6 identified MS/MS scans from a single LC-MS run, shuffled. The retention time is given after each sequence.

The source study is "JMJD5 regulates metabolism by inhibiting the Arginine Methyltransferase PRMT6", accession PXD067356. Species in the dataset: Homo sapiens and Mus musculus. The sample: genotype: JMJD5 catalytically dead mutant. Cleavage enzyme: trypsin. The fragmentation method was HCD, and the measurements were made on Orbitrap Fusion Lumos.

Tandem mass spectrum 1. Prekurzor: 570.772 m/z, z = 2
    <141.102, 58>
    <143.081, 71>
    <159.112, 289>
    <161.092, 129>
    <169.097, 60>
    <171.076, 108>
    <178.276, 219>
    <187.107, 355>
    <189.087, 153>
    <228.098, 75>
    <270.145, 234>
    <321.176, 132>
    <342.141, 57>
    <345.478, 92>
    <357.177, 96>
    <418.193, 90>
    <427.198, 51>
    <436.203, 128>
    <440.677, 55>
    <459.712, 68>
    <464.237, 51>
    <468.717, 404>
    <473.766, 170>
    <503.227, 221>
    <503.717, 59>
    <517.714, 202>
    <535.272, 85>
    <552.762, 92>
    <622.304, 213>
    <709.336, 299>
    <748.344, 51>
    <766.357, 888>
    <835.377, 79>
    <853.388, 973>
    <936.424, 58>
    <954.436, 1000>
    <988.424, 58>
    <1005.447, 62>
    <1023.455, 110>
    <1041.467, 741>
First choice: VSTSGSSVDSSK
Posterior probability: 0.99
Identified fragments:
159.112 → a2
161.092 → int(ST-28)
169.097 → b2-18
171.076 → int(ST-18)
187.107 → b2
189.087 → int(ST)
270.145 → b3-18
321.176 → y3
357.177 → b4-18
418.193 → y4-18
427.198 → y9^2
436.203 → y4
468.717 → y10-18^2
535.272 → y5
622.304 → y6
709.336 → y7
748.344 → y8-18
766.357 → y8
835.377 → y9-18
853.388 → y9
936.424 → y10-18
954.436 → y10
1023.455 → y11-18
1041.467 → y11
Recorded at 7.6 min

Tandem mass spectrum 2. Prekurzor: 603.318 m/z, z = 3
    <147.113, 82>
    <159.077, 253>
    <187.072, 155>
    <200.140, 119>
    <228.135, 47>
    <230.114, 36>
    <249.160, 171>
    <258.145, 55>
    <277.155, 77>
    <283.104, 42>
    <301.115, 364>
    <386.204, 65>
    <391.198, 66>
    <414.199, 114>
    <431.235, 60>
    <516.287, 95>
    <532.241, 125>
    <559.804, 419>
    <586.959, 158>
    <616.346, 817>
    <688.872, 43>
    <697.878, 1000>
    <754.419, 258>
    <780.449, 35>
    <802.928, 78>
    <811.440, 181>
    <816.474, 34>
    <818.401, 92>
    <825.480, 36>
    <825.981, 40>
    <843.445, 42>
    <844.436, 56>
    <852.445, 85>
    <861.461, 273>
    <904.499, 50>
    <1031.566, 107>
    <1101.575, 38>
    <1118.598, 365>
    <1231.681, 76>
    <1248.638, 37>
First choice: DANLYISGLPRTMTQK
Posterior probability: 0.99
Identified fragments:
147.113 → y1
159.077 → a2
187.072 → b2
200.140 → int(NL-28)
228.135 → int(NL)
230.114 → int(TQ)
249.160 → int(LY-28)
258.145 → y2-17
277.155 → int(LY)
283.104 → b3-18
301.115 → b3
386.204 → a4
391.198 → int(NLY)
414.199 → b4
431.235 → y7^2
516.287 → y9^2
559.804 → y10^2
616.346 → y11^2
688.872 → y12-18^2
697.878 → y12^2
754.419 → y13^2
802.928 → y14-17^2
811.440 → y14^2
843.445 → y7-18
844.436 → y7-17
861.461 → y7
1031.566 → y9
1101.575 → y10-17
1118.598 → y10
1231.681 → y11
Recorded at 38.1 min

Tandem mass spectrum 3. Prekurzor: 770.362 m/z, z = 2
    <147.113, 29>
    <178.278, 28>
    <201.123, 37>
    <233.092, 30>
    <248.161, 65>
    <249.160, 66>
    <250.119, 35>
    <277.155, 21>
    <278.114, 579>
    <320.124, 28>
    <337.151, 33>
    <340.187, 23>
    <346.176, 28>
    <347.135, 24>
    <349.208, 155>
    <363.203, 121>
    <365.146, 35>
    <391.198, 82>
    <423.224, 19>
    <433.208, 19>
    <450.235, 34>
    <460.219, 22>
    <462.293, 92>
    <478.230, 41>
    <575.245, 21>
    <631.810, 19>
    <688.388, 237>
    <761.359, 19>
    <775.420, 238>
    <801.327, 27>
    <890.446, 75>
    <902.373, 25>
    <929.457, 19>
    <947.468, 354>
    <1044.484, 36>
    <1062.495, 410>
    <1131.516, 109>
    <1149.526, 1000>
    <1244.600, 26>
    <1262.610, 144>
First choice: GGYLSDGDSPELTTK
Posterior probability: 0.99
Identified fragments:
147.113 → y1
201.123 → int(LS)
248.161 → y2
249.160 → int(YL-28)
250.119 → a3
277.155 → int(YL)
278.114 → b3
340.187 → int(PEL)
349.208 → y3
363.203 → a4
391.198 → b4
450.235 → a5
460.219 → b5-18
462.293 → y4
478.230 → b5
575.245 → b6-18
631.810 → y12^2
688.388 → y6
761.359 → precursor-18^2
775.420 → y7
890.446 → y8
929.457 → y9-18
947.468 → y9
1044.484 → y10-18
1062.495 → y10
1131.516 → y11-18
1149.526 → y11
1244.600 → y12-18
1262.610 → y12
Recorded at 30.3 min

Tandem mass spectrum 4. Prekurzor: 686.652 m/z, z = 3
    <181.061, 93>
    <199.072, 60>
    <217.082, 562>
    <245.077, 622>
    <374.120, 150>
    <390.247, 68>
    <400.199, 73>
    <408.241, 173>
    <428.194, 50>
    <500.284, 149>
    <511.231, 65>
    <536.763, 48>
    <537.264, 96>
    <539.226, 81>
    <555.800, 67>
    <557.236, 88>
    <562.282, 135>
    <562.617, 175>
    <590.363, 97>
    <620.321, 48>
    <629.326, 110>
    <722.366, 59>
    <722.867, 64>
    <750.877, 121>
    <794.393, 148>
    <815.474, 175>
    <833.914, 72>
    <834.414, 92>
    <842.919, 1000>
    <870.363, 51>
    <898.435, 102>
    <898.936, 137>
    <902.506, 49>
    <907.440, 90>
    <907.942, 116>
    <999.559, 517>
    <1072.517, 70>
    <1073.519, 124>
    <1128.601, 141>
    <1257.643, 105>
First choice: DEEPSGWEEPSPQSISRK
Posterior probability: 0.99
Identified fragments:
217.082 → a2
245.077 → b2
374.120 → b3
390.247 → y3
408.241 → y7^2
428.194 → int(PSGW)
500.284 → y9^2
555.800 → y10-18^2
557.236 → int(PSGWE)
562.282 → y15^3
562.617 → y15^3 M+1
590.363 → y5
620.321 → y11-18^2
629.326 → y11^2
722.366 → y12^2
722.867 → y12^2 M+1
750.877 → y13^2
794.393 → y14^2
815.474 → y7
833.914 → y15-18^2
834.414 → y15-17^2
842.919 → y15^2
898.435 → y16-18^2
898.936 → y16-18^2 M+1
902.506 → y8
907.440 → y16^2
907.942 → y16^2 M+1
999.559 → y9
1128.601 → y10
1257.643 → y11
Recorded at 30.5 min

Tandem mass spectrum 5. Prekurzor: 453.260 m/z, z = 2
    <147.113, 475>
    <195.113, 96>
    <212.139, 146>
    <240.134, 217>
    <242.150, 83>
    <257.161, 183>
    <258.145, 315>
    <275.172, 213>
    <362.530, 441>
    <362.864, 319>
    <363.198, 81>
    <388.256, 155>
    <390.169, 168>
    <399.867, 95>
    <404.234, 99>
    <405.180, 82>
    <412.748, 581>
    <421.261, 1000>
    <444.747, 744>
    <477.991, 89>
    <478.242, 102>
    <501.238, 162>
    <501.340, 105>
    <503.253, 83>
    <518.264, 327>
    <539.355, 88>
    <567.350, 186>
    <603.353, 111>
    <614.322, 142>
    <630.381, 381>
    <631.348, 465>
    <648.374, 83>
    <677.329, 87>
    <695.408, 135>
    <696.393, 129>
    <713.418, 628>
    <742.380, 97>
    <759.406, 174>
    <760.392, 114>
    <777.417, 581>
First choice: KM(+15.99)ELLQK
Posterior probability: 0.99
Identified fragments:
147.113 → y1
212.139 → b2-64
242.150 → int(LQ)
257.161 → y2-18
258.145 → y2-17
275.172 → y2
388.256 → y3
390.169 → int(M(+15.99)EL)
405.180 → b3
421.261 → precursor-64^2
444.747 → precursor-17^2
501.238 → b4-17
501.340 → y4
503.253 → int(M(+15.99)ELL)
518.264 → b4
567.350 → b5-64
603.353 → a5
614.322 → b5-17
630.381 → y5
631.348 → b5
695.408 → b6-64
713.418 → y6-64
742.380 → b6-17
759.406 → b6
760.392 → y6-17
777.417 → y6
Recorded at 16.0 min

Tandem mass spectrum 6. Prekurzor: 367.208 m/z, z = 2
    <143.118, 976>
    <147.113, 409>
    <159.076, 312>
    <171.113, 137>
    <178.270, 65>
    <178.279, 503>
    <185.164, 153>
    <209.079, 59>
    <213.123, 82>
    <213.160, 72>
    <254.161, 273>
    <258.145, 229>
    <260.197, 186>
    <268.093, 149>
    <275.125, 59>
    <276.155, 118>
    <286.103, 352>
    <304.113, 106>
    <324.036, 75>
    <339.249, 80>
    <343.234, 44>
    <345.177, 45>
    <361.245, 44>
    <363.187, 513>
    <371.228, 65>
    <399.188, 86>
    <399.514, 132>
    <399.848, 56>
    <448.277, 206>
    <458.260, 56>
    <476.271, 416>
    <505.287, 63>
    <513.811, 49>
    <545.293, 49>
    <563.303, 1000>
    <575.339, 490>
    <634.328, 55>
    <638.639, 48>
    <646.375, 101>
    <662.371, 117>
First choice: SAVLSEK
Posterior probability: 0.99
Identified fragments:
147.113 → y1
159.076 → b2
258.145 → b3
276.155 → y2
343.234 → a4
345.177 → y3-18
363.187 → y3
371.228 → b4
458.260 → b5
476.271 → y4
575.339 → y5
646.375 → y6
Recorded at 14.2 min